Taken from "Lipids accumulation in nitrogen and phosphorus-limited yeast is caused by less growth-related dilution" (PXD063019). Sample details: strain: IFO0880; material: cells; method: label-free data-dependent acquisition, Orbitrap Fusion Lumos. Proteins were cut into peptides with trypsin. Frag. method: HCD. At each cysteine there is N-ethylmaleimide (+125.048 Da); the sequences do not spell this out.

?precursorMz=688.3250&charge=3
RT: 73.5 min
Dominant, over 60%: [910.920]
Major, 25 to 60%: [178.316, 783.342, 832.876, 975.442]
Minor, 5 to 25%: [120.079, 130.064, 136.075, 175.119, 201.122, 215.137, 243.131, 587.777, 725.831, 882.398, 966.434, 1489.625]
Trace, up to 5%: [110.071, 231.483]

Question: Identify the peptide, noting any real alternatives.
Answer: IEGVVDFEWAPMNDRER
Reliability: high

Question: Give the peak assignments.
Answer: 120.079 is imm. F | 175.119 is y1 | 215.137 is a2 | 243.131 is b2 | 587.777 is y9²⁺ | 725.831 is y11²⁺ | 783.342 is y12²⁺ | 832.876 is y13²⁺ | 910.920 is y15²⁺ | 966.434 is y16-H2O²⁺ | 975.442 is y16²⁺

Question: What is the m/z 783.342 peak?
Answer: Identity of m/z 783.342: y12²⁺ - the last 12 residues (DFEWAPMNDRER), charge 2+.

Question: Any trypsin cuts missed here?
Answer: Missed sites: 1, after R15.

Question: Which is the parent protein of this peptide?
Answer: Eukaryotic translation initiation factor 3 subunit B (PRT1, A0A0K3CEB3, Rhodotorula toruloides), residues 336 to 352.